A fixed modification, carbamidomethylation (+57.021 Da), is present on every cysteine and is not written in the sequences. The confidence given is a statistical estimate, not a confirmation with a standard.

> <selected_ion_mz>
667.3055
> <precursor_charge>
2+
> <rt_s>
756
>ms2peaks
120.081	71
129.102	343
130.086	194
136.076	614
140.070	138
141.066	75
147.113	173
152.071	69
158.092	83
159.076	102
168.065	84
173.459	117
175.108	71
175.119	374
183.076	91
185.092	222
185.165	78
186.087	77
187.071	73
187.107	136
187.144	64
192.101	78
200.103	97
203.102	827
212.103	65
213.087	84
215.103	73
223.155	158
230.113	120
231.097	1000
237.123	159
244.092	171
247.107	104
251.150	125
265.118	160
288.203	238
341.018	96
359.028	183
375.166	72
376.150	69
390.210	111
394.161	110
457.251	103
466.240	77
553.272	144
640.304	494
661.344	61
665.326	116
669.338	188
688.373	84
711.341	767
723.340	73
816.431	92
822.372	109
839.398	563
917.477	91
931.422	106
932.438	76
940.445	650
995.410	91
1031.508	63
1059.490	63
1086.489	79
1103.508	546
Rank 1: TEYTQASYNTR
Estimated confidence: 99%
Modifications: none
Chemical formula: C56H84N16O22
Calculated monoisotopic mass: 1332.5946 Da
Explained intensity: 63%
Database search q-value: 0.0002
Measured neutral mass: 1332.596 Da
What each peak is:
  231.097 b2
  203.102 a2
  711.341 y6
  940.445 y8
  136.076 Y immonium
  839.398 y7
  1103.508 y9
  640.304 y5
  175.119 y1
  265.118 int(YT)
  237.123 int(YT-CO)
  553.272 y4
  230.113 int(TQ)
  390.210 y3
  394.161 b3
  822.372 y7-NH3
  247.107 int(YT-H2O)
  159.076 int(AS)
  200.103 int(QA)
  213.087 b2-H2O
  158.092 y1-NH3
  1086.489 y9-NH3
  141.066 int(AS-H2O)
  376.150 b3-H2O
  212.103 int(TQ-H2O)

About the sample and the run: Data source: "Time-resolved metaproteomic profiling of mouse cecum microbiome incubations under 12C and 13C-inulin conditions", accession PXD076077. Enzyme: trypsin. Peptides were fragmented with HCD and the spectra were recorded on Orbitrap Fusion.